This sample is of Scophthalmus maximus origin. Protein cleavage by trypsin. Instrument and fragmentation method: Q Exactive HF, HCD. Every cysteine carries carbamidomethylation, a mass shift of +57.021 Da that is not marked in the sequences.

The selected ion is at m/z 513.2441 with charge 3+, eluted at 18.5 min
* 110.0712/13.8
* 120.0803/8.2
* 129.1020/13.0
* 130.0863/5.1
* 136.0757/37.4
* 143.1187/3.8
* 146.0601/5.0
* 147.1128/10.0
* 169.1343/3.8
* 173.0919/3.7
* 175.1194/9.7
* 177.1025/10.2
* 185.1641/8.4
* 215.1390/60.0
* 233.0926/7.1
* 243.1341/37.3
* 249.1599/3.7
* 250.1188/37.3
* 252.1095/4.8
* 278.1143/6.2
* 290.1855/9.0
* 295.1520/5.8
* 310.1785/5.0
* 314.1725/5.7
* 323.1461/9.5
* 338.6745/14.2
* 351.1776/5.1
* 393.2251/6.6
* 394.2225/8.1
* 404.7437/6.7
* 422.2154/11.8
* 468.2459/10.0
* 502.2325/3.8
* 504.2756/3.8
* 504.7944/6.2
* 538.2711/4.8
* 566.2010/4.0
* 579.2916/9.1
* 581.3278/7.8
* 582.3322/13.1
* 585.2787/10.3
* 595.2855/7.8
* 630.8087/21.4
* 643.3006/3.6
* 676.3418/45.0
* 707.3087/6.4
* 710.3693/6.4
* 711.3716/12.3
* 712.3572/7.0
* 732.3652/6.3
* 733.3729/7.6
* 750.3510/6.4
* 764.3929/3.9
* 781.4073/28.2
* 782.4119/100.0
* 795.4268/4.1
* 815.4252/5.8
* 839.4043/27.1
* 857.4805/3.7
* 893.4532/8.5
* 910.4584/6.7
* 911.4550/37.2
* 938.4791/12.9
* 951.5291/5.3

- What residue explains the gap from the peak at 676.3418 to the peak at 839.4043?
  The gap amounts to 163.0625; the matching residue is tyrosine (Y) at residue mass 163.0633.

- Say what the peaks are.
  175.1194 y1 +R; 393.2251 y3 +AF; 579.2916 y5 +GE; 676.3418 y6 +P; 338.6745 y6^2+; 839.4043 y7 +Y; 938.4791 y8 +V; 538.2711 y9^2+ +H; 630.8087 y12^2+ +AGG; 278.1143 b2 +NY; 250.1188 a2; 252.1095 internal GGH; 323.1461 internal AGGH; 351.1776 internal GGHV; 502.2325 internal PGEAF; 110.0712 imm H; 120.0803 imm F; 136.0757 imm Y

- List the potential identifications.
  1. NYAGGHVYPGEAFR (prob. 99%)